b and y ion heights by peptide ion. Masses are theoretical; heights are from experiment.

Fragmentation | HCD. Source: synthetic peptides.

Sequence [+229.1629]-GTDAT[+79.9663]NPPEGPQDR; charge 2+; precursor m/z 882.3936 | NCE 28
175.119 , 26 [y(1)]
287.192 , 6 [b(1)]
290.146 , 4 [y(2)]
388.239 , 5 [b(2)]
503.266 , 70 [b(3)]
515.257 , 5 [y(4)]
572.279 , 59 [y(5)]
574.303 , 9 [b(4)]
755.317 , 4 [b(5)]
798.374 , 8 [y(7)]
869.360 , 29 [b(6)]
895.427 , 100 [y(8)]
1009.470 , 57 [y(9)]
1192.508 , 13 [b(9)]
1261.521 , 11 [y(11)]
1589.668 , 6 [b(13)]

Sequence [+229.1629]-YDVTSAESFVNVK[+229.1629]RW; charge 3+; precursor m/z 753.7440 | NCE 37
205.097 , 10 [y(1)]
359.732 , 2 [y(3) 2+]
361.198 , 10 [y(2)]
393.234 , 28 [b(1)]
409.266 , 3 [y(4) 2+]
466.287 , 5 [y(5) 2+]
508.260 , 100 [b(2)]
515.822 , 7 [y(6) 2+]
589.356 , 6 [y(7) 2+]
607.329 , 27 [b(3)]
632.872 , 36 [y(8) 2+]
697.393 , 3 [y(9) 2+]
708.377 , 23 [b(4)]
718.456 , 7 [y(3)]
732.912 , 6 [y(10) 2+]
776.428 , 10 [y(11) 2+]
795.409 , 21 [b(5)]
817.525 , 4 [y(4)]
826.952 , 12 [y(12) 2+]
866.446 , 18 [b(6)]
876.486 , 18 [y(13) 2+]
931.568 , 13 [y(5)]
933.999 , 10 [y(14) 2+]
950.017 , 6 [b(13) 2+]
995.488 , 20 [b(7)]
1030.636 , 5 [y(6)]
1082.520 , 11 [b(8)]
1177.704 , 3 [y(7)]
1229.589 , 3 [b(9)]
1264.736 , 5 [y(8)]
1393.779 , 3 [y(9)]

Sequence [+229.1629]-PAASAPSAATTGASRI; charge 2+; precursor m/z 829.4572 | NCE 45
288.203 , 7 [y(2)]
327.223 , 7 [b(1)]
375.235 , 7 [y(3)]
398.260 , 100 [b(2)]
446.272 , 4 [y(4)]
469.297 , 88 [b(3)]
503.294 , 15 [y(5)]
556.329 , 93 [b(4)]
604.341 , 8 [y(6)]
627.366 , 93 [b(5)]
705.389 , 4 [y(7)]
724.419 , 3 [b(6)]
763.910 , 2 [b(15) 2+]
776.426 , 6 [y(8)]
811.451 , 19 [b(7)]
847.463 , 3 [y(9)]
882.488 , 17 [b(8)]
934.495 , 4 [y(10)]
953.525 , 11 [b(9)]
1031.548 , 23 [y(11)]
1054.573 , 3 [b(10)]
1102.585 , 8 [y(12)]
1189.617 , 8 [y(13)]
1260.654 , 7 [y(14)]
1331.691 , 3 [y(15)]

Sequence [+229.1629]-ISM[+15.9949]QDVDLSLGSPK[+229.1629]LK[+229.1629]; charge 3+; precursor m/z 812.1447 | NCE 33
343.254 , 54 [b(1)]
376.276 , 35 [y(1)]
430.286 , 17 [b(2)]
472.339 , 100 [y(4) 2+]
489.360 , 14 [y(2)]
515.855 , 36 [y(5) 2+]
544.366 , 55 [y(6) 2+]
577.322 , 12 [b(3)]
600.908 , 26 [y(7) 2+]
644.424 , 24 [y(8) 2+]
700.966 , 96 [y(9) 2+]
705.380 , 6 [b(4)]
758.479 , 18 [y(10) 2+]
808.013 , 44 [y(11) 2+]
820.407 , 25 [b(5)]
846.618 , 5 [y(3)]
865.527 , 11 [y(12) 2+]
919.476 , 8 [b(6)]
929.556 , 9 [y(13) 2+]
943.670 , 39 [y(4)]
973.537 , 3 [b(14) 2+]
1003.074 , 1 [y(14) 2+]
1030.079 , 6 [b(15) 2+]
1030.703 , 6 [y(5)]
1034.503 , 25 [b(7)]
1046.590 , 9 [y(15) 2+]
1087.724 , 29 [y(6)]
1147.587 , 4 [b(8)]
1200.808 , 6 [y(7)]
1234.619 , 4 [b(9)]
1287.840 , 7 [y(8)]
1347.703 , 2 [b(10)]
1404.724 , 2 [b(11)]
1491.756 , 3 [b(12)]
1515.951 , 2 [y(10)]

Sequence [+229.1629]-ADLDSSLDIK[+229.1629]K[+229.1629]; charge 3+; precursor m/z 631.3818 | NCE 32
301.207 , 8 [b(1)]
367.270 , 4 [y(2) 2+]
376.276 , 14 [y(1)]
416.234 , 25 [b(2)]
423.812 , 100 [y(3) 2+]
481.326 , 10 [y(4) 2+]
529.318 , 6 [b(3)]
537.868 , 4 [y(5) 2+]
581.384 , 4 [y(6) 2+]
624.900 , 39 [y(7) 2+]
644.345 , 31 [b(4)]
682.414 , 8 [y(8) 2+]
731.377 , 4 [b(5)]
733.534 , 6 [y(2)]
738.956 , 20 [y(9) 2+]
758.935 , 8 [b(10) 2+]
796.469 , 8 [y(10) 2+]
818.409 , 6 [b(6)]
846.618 , 4 [y(3)]
931.493 , 2 [b(7)]
961.645 , 4 [y(4)]
1046.520 , 39 [b(8)]
1159.604 , 2 [b(9)]

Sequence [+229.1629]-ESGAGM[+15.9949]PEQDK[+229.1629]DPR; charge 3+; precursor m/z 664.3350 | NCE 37
175.119 , 8 [y(1)]
272.172 , 100 [y(2)]
359.213 , 3 [b(1)]
446.245 , 1 [b(2)]
503.266 , 1 [b(3)]
574.303 , 2 [b(4)]
631.325 , 4 [b(5)]
778.360 , 3 [b(6)]
860.417 , 25 [b(12) 2+]

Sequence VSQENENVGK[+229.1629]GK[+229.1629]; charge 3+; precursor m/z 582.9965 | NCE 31
187.108 , 4 [b(2)]
315.166 , 4 [b(3)]
376.276 , 4 [y(1)]
395.781 , 11 [y(3) 2+]
424.292 , 100 [y(4) 2+]
433.297 , 19 [y(2)]
444.209 , 4 [b(4)]
473.826 , 28 [y(5) 2+]
530.848 , 47 [y(6) 2+]
595.369 , 27 [y(7) 2+]
652.390 , 64 [y(8) 2+]
716.912 , 57 [y(9) 2+]
780.941 , 15 [y(10) 2+]
824.457 , 18 [y(11) 2+]

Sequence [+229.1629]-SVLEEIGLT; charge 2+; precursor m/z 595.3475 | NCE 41
120.066 , 6 [y(1)]
233.150 , 3 [y(2)]
317.202 , 12 [b(1)]
416.271 , 30 [b(2)]
529.355 , 33 [b(3)]
658.397 , 66 [b(4)]
787.440 , 100 [b(5)]
900.524 , 11 [b(6)]
957.545 , 24 [b(7)]

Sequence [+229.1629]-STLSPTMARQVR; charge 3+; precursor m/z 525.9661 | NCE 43
175.119 , 92 [y(1)]
274.187 , 12 [y(2)]
279.677 , 2 [y(4) 2+]
315.196 , 5 [y(5) 2+]
317.202 , 27 [b(1)]
380.716 , 6 [y(6) 2+]
402.246 , 21 [y(3)]
418.250 , 100 [b(2)]
431.240 , 2 [y(7) 2+]
479.766 , 21 [y(8) 2+]
523.282 , 15 [y(9) 2+]
531.334 , 83 [b(3)]
558.347 , 1 [y(4)]
579.824 , 11 [y(10) 2+]
587.826 , 16 [b(9) 2+]
618.366 , 88 [b(4)]
629.384 , 3 [y(5)]
630.348 , 11 [y(11) 2+]
651.856 , 9 [b(10) 2+]
701.390 , 14 [b(11) 2+]
760.425 , 2 [y(6)]
816.466 , 12 [b(6)]
861.472 , 2 [y(7)]
947.507 , 2 [b(7)]
958.525 , 10 [y(8)]
1018.544 , 2 [b(8)]
1045.557 , 5 [y(9)]
1158.641 , 1 [y(10)]